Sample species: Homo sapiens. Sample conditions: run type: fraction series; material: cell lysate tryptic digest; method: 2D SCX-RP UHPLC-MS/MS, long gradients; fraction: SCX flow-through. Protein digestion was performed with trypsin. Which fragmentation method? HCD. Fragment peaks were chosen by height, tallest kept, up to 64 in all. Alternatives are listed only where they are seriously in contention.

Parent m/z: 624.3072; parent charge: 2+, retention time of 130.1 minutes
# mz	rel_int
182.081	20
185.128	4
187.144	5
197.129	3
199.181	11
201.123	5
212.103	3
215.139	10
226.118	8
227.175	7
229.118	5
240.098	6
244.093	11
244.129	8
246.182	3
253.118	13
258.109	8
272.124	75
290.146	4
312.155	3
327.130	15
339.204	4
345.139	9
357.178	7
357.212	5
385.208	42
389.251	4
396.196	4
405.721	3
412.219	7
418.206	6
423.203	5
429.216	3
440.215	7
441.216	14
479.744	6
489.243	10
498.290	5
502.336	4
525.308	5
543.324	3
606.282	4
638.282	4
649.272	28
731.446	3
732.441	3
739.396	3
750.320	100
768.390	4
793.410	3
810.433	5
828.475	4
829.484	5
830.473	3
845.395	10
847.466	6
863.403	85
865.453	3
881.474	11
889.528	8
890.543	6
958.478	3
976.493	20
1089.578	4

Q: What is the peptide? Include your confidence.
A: [Carbamyl]-DLLLTC[Carbamidomethyl]AQDR, 99%

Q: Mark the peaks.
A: 187.144 [int(LT-CO)], 197.129 [int(LT-H2O)], 199.181 [int(LL-CO)], 215.139 [int(LT)], 227.175 [int(LL)], 244.093 [int(QD)], 244.129 [a2], 272.124 [b2], 290.146 [y2], 357.212 [a3], 385.208 [b3], 418.206 [y3], 423.203 [y7-H2O++], 479.744 [y8-H2O++], 489.243 [y4], 498.290 [b4], 649.272 [y5], 750.320 [y6], 845.395 [y7-H2O], 863.403 [y7], 976.493 [y8], 1089.578 [y9]

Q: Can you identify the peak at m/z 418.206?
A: mz=418.206; ion=y3; description=the last 3 residues (QDR), charge 1+

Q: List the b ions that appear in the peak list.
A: b2, b3 and b4.